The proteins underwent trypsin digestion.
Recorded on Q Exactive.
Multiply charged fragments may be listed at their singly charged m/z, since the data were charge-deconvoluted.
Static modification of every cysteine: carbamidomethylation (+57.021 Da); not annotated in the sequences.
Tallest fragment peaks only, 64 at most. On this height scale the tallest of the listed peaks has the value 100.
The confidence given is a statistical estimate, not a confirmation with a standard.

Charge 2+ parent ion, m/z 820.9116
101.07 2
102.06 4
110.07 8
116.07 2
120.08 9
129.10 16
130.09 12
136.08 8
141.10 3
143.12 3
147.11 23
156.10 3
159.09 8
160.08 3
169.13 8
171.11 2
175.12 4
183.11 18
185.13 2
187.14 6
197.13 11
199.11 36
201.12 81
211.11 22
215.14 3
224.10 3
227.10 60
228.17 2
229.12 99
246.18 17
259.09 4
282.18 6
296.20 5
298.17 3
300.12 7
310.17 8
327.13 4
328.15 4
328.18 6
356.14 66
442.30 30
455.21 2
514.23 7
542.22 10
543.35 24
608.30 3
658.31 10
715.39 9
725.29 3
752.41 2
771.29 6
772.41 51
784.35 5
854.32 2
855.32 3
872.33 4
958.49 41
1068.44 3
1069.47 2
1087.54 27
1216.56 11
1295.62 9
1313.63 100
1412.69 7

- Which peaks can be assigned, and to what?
  147.11 (y1), 246.18 (y2), 442.30 (y4), 543.35 (y5), 715.39 (y7), 772.41 (y8), 958.49 (y9), 1087.54 (y10), 1313.63 (y12), 1412.69 (y13), 229.12 (b2), 328.18 (b3), 129.10 (y1-18), 130.09 (y1-17), 228.17 (y2-18), 1295.62 (y12-18), 211.11 (b2-18), 310.17 (b3-18), 102.06 (a1), 201.12 (a2), 169.13 (internal-VP-28), 171.11 (internal-TP-28), 197.13 (internal-VP), 199.11 (internal-TP), 227.10 (internal-PE), 259.09 (internal-EE), 296.20 (internal-VVP), 298.17 (internal-TPV), 356.14 (internal-PEE), 455.21 (internal-VPEE), 542.22 (internal-PEEW), 159.09 (W immonium)

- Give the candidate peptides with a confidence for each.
  1. EVVPEEWGGDTPVVK - 99%

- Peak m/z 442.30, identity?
  The peak at m/z 442.30 is assigned to y4, which represents the last 4 residues (PVVK), charge 1+.